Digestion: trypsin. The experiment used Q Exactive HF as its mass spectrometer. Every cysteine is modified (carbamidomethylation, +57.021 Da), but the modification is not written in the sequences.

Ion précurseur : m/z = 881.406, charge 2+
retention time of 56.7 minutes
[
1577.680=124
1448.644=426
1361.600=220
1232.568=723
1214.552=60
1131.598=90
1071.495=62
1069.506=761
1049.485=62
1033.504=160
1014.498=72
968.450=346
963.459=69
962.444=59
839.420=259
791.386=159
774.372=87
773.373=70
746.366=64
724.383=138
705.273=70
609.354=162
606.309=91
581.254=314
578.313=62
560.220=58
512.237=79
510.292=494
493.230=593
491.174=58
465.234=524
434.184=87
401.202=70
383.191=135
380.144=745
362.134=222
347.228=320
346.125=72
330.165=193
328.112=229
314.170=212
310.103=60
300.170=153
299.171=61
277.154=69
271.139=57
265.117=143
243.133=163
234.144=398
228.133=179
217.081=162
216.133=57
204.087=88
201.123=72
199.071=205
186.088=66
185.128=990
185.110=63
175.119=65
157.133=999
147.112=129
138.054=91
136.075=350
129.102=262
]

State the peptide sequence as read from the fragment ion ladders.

A precursor at m/z 881.406 with charge 2+ means a neutral mass of 1760.797 Da.

In the y series, reading runs from the C-terminus and begins at water plus a proton (19.018):
y1 147.112: +128.094 = K
y2 234.144: +87.032 = S
y3 347.228: +113.084 = L/I
y4 510.292: +163.064 = Y
y5 609.354: +99.062 = V
y6 724.383: +115.029 = D
y7 839.420: +115.037 = D
y8 968.450: +129.030 = E
y9 1069.506: +101.056 = T
y10 1232.568: +163.062 = Y
y11 1361.600: +129.032 = E
y12 1448.644: +87.044 = S
y13 1577.680: +129.036 = E
Between the last y ion and the whole peptide (MH+): 184.12 = a gap (could be A + L/I, in either order)

b series from the N-terminal end, starting value H+ (1.007):
b2 185.128: +184.121 = a gap (could be A + L/I, in either order)
b3 314.170: +129.042 = E
b4 401.202: +87.032 = S

Partial sequence: <184.121>ESEYTEDDVYLSK. I and L are not distinguished.

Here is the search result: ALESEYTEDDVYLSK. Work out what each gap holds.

AL weighs 184.121, for the gap of 184.121.
Whole peptide: calculated 1760.799 Da, measured 1760.797.

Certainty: 99%
Matched peaks: 129.102 y1-H2O, 136.075 Imm-Y, 147.112 y1, 157.133 a2, 185.128 b2, 199.071 int(ES-H2O), 201.123 int(LS), 216.133 y2-H2O, 217.081 int(ES), 234.144 y2, 243.133 int(LE), 265.117 int(YT), 277.154 int(YL), 314.170 b3, 328.112 int(ESE-H2O), 330.165 int(LES), 346.125 int(ESE), 347.228 y3, 362.134 int(SEY-H2O), 380.144 int(SEY), 383.191 b4-H2O, 401.202 b4, 510.292 y4, 512.237 b5-H2O, 609.354 y5, 724.383 y6, 839.420 y7, 968.450 y8, 1069.506 y9, 1214.552 y10-H2O, 1232.568 y10, 1361.600 y11, 1448.644 y12, 1577.680 y13